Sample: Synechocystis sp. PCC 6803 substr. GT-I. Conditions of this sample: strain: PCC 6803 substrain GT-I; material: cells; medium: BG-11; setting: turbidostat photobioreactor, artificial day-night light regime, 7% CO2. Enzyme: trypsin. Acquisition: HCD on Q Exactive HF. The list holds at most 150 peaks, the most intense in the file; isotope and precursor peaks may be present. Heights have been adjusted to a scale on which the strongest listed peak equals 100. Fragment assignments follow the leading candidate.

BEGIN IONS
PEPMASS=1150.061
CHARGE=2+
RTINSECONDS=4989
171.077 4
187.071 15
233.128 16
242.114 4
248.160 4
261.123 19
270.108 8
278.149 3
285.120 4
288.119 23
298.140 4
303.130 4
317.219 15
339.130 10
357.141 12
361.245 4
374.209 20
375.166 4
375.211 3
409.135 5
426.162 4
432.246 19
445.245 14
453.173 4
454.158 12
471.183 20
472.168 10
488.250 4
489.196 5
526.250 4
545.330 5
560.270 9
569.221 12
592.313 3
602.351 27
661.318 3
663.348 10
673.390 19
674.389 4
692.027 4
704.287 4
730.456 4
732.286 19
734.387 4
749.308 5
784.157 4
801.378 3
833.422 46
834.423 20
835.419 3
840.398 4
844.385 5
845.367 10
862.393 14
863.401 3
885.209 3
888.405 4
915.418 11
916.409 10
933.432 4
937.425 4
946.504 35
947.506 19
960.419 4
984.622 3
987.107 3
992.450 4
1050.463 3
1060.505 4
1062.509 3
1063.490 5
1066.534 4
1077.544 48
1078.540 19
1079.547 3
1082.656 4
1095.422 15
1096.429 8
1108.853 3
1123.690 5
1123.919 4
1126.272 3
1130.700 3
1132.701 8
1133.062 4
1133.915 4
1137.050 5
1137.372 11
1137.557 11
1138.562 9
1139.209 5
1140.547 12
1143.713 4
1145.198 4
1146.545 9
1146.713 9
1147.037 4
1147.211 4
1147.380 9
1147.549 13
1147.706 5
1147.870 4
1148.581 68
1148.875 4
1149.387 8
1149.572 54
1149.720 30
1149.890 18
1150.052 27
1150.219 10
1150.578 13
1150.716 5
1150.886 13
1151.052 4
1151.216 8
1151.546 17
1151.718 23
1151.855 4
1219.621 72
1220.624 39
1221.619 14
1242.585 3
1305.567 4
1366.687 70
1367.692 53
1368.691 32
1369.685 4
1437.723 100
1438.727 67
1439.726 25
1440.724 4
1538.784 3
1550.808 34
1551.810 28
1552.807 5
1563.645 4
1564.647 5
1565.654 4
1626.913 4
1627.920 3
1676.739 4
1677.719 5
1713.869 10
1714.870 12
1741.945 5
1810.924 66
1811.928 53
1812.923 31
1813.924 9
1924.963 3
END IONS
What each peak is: y14 = 1437.723; y12 = 1219.621; y13 = 1366.687; y14 isotope = 1438.727; y17 = 1810.924; y13 isotope = 1367.692; y17 isotope = 1811.928; y10 = 1077.544; y8 = 833.422; y12 isotope = 1220.624; y9 = 946.504; y15 = 1550.808; y13 2nd isotope = 1368.691; y17 2nd isotope = 1812.923; y15 isotope = 1551.810; y6 = 602.351; precursor 2+ = 1150.052; y14 2nd isotope = 1439.726; b3 = 288.119; int. PYL = 374.209; y8 isotope = 834.423; b5-H2O = 471.183; y10 isotope = 1078.540; b7-NH3 = 732.286; int. PY = 261.123; y7 = 673.390; y9 isotope = 947.506; y4 = 432.246; int. PY-CO = 233.128; y3 = 317.219; b2 = 187.071; b8 = 862.393; y12 2nd isotope = 1221.619; int. PYLA = 445.245; y16 isotope = 1714.870; b4-H2O = 357.141; b6-NH3 = 569.221; b9-H2O = 915.418; b8-NH3 = 845.367; b5-NH3 = 472.168; int. PYLAFA = 663.348; y16 = 1713.869; b9-NH3 = 916.409; y17 3rd isotope = 1813.924; b3-H2O = 270.108; b5 = 489.196; y5 = 545.330; y15 2nd isotope = 1552.807; b7 = 749.308; b8-H2O = 844.385; int. NPYL = 488.250; y7 isotope = 674.389; int. TSN = 303.130; y13 3rd isotope = 1369.685; b9 = 933.432; y14 3rd isotope = 1440.724; int. NPY = 375.166; int. TSN-H2O = 285.120; y10 2nd isotope = 1079.547; int. PYL isotope = 375.211; y8 2nd isotope = 835.419; int. PYLAF = 592.313; y18 = 1924.963; b8 isotope = 863.401
Candidate: DATSNPYLAFAAMLC[+57.0215]AGIDGIK (confident)
Modifications: carbamidomethylation on C15
Matched intensity: 67%
Backbone bonds with an ion: 17 of 21
From protein: Glutamine synthetase (glnA, P77961)
Position in protein: 366-387
Protein's organism: Synechocystis sp.
Cleavage: one end was not made by the enzyme